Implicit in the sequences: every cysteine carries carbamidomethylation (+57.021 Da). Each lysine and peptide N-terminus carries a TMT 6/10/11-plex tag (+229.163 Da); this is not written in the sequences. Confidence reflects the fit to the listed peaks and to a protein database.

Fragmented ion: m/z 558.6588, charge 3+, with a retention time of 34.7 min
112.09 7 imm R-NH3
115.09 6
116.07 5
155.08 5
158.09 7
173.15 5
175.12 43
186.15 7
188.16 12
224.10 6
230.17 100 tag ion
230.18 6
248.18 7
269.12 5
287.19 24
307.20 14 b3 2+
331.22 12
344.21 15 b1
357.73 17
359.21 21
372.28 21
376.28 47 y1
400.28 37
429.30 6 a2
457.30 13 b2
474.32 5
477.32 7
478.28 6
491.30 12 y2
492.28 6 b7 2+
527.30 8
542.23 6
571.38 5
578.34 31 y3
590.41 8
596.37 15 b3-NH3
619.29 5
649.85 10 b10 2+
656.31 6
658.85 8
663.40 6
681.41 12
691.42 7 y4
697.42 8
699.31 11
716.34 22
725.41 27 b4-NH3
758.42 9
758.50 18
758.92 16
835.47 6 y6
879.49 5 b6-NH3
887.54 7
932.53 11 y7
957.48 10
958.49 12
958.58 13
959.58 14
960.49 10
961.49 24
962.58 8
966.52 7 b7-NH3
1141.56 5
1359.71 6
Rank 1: NLREPGSISDK, probability 99%
Molecular formula: C66[13C]8H126N18[15N]2O23 | Monoisotopic mass: 1672.9514 Da | Cleavages seen: 9 of 10 | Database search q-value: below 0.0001 | From protein: Hephaestin (HEPH, Q9BQS7) | Protein positions: 405-415 | Observed mass: 1672.955 Da | Order not fixed by the main ion series: G6-S7

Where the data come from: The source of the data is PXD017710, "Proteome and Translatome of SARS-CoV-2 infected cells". This sample is of Homo sapiens origin. Recorded for this sample: run type: fraction series; material: cells; fraction: 4. The protease used was trypsin. Acquired on Q Exactive HF with HCD.